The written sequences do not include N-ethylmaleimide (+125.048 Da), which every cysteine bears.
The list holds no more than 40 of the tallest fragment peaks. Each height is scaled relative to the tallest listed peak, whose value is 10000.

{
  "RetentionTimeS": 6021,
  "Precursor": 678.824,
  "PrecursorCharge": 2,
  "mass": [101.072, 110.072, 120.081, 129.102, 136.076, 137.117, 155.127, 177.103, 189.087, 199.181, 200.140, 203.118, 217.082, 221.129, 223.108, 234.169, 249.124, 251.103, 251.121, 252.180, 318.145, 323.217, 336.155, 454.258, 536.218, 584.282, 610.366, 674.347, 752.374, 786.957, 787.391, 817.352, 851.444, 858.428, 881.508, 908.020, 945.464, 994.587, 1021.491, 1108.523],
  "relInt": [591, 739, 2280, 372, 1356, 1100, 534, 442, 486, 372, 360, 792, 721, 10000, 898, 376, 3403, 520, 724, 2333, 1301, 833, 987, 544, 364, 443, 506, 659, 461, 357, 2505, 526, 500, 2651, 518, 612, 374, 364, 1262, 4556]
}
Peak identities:
120.081,immonium F
136.076,immonium Y
137.117,y1-18
155.127,y1
221.129,a2
223.108,internal SY-28
234.169,y2-18
249.124,b2
251.103,internal SY
252.180,y2
318.145,b3-18
323.217,y3
336.155,b3
454.258,y4
787.391,y7
858.428,y8
1021.491,y9
1108.523,y10
Proposed sequence: TFSYAGFEMAPK(+8.01)
How sure: high
Close rivals: none found
PTMs: a heavy SILAC label on K12 | Share of listed intensity explained: 77% | Protein match: T-complex protein 1 subunit eta (CCT7, Q9VHL2) | Position in protein: 218-229 | Protein's organism: Drosophila melanogaster | Measured neutral mass: 1355.633 Da

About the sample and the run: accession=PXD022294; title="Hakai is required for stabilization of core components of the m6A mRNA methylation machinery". Organism(s): Drosophila melanogaster. Sample conditions: strain: S2R+; material: cells; silac mix: Hakai knockdown (heavy) vs lacZ control knockdown (light), forward. Protease for the digest: trypsin. How were the spectra acquired? On Q Exactive Plus, using HCD.